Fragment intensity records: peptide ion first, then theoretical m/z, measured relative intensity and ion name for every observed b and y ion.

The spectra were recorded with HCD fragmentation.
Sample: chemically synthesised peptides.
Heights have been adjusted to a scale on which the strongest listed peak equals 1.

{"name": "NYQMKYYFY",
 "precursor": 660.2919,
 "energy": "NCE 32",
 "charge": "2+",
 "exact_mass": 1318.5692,
 "peaks": [[182.081, 1.00, "y1"], [406.172, 0.82, "b3"], [329.150, 0.68, "y2"], [828.371, 0.52, "b6"], [278.114, 0.35, "b2"], [991.434, 0.33, "b7"], [783.371, 0.24, "y5"], [537.213, 0.20, "b4"], [914.412, 0.17, "y6"], [1042.470, 0.12, "y7"], [665.308, 0.10, "b5"], [1138.503, 0.06, "b8"], [492.213, 0.04, "y3"], [655.276, 0.04, "y4"]]}

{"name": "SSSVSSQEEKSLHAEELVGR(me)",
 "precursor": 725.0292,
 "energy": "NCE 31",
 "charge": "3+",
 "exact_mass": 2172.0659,
 "peaks": [[906.958, 1.00, "y16++"], [863.442, 0.38, "y15++"], [787.431, 0.23, "y7"], [1000.008, 0.17, "y18++"], [462.749, 0.14, "y8++"], [755.897, 0.14, "y13++"], [924.490, 0.14, "y8"], [956.492, 0.13, "y17++"], [716.394, 0.11, "y6"], [819.926, 0.10, "y14++"], [691.375, 0.09, "y12++"], [1124.606, 0.09, "y10"], [626.854, 0.08, "y11++"], [262.103, 0.07, "b3"], [175.071, 0.06, "b2"], [587.351, 0.06, "y5"], [693.828, 0.05, "b13++"], [458.309, 0.04, "y4"], [1037.574, 0.04, "y9"], [246.156, 0.03, "y2"], [361.172, 0.03, "b4"], [448.204, 0.03, "b5"], [729.347, 0.03, "b14++"], [1249.591, 0.03, "b12"], [1252.701, 0.03, "y11"], [189.135, 0.02, "y1"], [345.224, 0.02, "y3"], [562.807, 0.02, "y10++"], [793.868, 0.02, "b15++"], [858.390, 0.02, "b16++"], [1136.507, 0.02, "b11"]]}

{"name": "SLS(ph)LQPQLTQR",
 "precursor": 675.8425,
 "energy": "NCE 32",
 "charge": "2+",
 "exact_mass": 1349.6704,
 "peaks": [[742.421, 1.00, "y6"], [870.479, 0.15, "y7"], [175.119, 0.09, "y1"], [404.225, 0.06, "y3"], [201.123, 0.05, "b2"], [371.714, 0.05, "y6++"], [983.563, 0.05, "y8"], [517.309, 0.04, "y4"], [368.122, 0.03, "b3"], [303.178, 0.02, "y2"], [645.368, 0.02, "y5"], [481.206, 0.01, "b4"], [609.264, 0.01, "b5"], [1150.562, 0.01, "y9"]]}

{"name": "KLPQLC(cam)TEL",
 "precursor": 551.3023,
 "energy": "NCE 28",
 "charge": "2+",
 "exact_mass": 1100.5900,
 "peaks": [[970.503, 1.00, "b8"], [860.418, 0.64, "y7"], [132.102, 0.61, "y1"], [841.460, 0.46, "b7"], [242.186, 0.43, "b2"], [580.382, 0.32, "b5"], [740.412, 0.31, "b6"], [467.298, 0.22, "b4"], [522.223, 0.22, "y4"], [362.192, 0.13, "y3"], [635.307, 0.09, "y5"], [370.710, 0.08, "b6++"], [261.145, 0.07, "y2"], [421.234, 0.07, "b7++"], [290.694, 0.06, "b5++"], [485.755, 0.06, "b8++"]]}

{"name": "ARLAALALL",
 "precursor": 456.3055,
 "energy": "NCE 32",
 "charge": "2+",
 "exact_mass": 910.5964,
 "peaks": [[667.425, 1.00, "b7"], [596.388, 0.33, "b6"], [245.186, 0.18, "y2"], [780.509, 0.18, "b8"], [132.102, 0.15, "y1"], [483.304, 0.09, "b5"], [298.698, 0.02, "b6++"], [412.267, 0.02, "b4"], [228.146, 0.01, "b2"]]}

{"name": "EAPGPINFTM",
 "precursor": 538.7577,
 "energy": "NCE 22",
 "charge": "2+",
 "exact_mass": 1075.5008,
 "peaks": [[150.058, 1.00, "y1"], [251.106, 0.79, "y2"], [927.457, 0.54, "b9"], [679.341, 0.46, "b7"], [826.409, 0.37, "b8"], [565.298, 0.33, "b6"], [876.428, 0.30, "y8"], [398.174, 0.29, "y3"], [201.087, 0.23, "b2"], [512.217, 0.18, "y4"], [779.376, 0.11, "y7"], [722.354, 0.10, "y6"]]}

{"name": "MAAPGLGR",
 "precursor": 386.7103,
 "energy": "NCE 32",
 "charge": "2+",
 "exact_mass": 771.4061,
 "peaks": [[499.299, 1.00, "y5"], [250.153, 0.53, "y5++"], [203.085, 0.50, "b2"], [570.336, 0.37, "y6"], [641.373, 0.36, "y7"], [402.246, 0.33, "y4"], [274.122, 0.16, "b3"], [175.119, 0.07, "y1"], [345.224, 0.05, "y3"], [232.140, 0.03, "y2"], [285.672, 0.02, "y6++"]]}

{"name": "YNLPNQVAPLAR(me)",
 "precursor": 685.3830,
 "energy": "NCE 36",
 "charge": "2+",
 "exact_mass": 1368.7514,
 "peaks": [[979.568, 1.00, "y9"], [278.114, 0.92, "b2"], [541.346, 0.63, "y5"], [640.414, 0.39, "y6"], [470.309, 0.37, "y4"], [882.516, 0.25, "y8"], [768.473, 0.23, "y7"], [490.288, 0.14, "y9++"], [189.135, 0.12, "y1"], [391.198, 0.05, "b3"], [1092.652, 0.05, "y10"], [260.172, 0.03, "y2"], [546.830, 0.03, "y10++"], [373.256, 0.01, "y3"]]}